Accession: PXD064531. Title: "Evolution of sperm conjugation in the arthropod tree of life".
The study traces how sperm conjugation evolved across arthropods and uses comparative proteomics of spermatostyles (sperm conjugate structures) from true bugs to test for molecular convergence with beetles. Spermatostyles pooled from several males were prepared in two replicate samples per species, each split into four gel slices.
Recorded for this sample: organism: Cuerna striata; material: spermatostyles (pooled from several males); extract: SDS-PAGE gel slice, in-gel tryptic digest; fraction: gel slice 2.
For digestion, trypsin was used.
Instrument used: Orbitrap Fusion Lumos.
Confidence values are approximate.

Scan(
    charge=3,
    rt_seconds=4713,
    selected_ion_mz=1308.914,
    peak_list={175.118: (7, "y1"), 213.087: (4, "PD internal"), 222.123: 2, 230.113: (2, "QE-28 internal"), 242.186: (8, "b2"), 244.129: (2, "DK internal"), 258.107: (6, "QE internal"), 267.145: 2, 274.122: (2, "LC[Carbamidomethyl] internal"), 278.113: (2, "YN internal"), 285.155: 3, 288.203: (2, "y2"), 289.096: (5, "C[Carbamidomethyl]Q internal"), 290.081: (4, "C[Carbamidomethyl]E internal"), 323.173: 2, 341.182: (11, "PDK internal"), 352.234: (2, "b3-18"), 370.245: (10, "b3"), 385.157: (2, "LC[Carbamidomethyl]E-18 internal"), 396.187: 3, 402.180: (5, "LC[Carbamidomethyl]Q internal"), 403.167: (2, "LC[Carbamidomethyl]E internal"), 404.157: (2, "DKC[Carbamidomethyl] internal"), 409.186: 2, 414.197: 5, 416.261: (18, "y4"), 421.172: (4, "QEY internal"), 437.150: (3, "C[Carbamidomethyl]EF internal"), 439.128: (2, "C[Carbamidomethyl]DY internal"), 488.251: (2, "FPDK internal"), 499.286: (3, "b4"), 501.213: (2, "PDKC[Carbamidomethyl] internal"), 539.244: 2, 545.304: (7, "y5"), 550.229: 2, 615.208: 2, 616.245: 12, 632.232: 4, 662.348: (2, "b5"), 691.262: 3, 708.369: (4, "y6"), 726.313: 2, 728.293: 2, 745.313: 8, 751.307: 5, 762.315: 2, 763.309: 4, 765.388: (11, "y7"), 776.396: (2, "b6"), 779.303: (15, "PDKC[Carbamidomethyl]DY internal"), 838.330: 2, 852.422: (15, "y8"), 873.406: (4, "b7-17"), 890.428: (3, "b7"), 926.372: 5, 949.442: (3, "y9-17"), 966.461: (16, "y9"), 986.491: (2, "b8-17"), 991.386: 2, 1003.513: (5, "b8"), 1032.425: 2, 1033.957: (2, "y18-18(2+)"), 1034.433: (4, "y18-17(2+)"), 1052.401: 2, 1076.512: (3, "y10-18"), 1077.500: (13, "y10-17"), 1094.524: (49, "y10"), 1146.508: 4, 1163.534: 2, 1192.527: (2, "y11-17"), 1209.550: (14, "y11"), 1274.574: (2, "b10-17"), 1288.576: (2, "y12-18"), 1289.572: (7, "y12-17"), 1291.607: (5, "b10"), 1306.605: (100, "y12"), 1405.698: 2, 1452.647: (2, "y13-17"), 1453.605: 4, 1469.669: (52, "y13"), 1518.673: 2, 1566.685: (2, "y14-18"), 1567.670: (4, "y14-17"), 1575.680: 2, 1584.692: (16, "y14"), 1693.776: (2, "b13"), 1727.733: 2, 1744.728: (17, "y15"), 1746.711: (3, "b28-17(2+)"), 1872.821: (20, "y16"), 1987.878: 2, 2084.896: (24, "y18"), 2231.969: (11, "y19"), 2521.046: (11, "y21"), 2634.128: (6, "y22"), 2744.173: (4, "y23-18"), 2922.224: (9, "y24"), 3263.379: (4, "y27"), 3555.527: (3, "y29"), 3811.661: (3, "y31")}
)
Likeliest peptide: LKQEYNNLC[Carbamidomethyl]QLC[Carbamidomethyl]EFPDKC[Carbamidomethyl]DYPDQNSGYEGALR
Confidence in the match: 99%
Formula: C167H250N46O58S3
Calculated monoisotopic mass: 3923.7189 Da
Bonds covered: 27 of 31
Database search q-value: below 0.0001
From protein: Transferrin-like domain-containing protein (g.39930, A0A1B6GMU1)
Order taken from the database: C9-Q10, C12-E13, P15-D16, G29-A30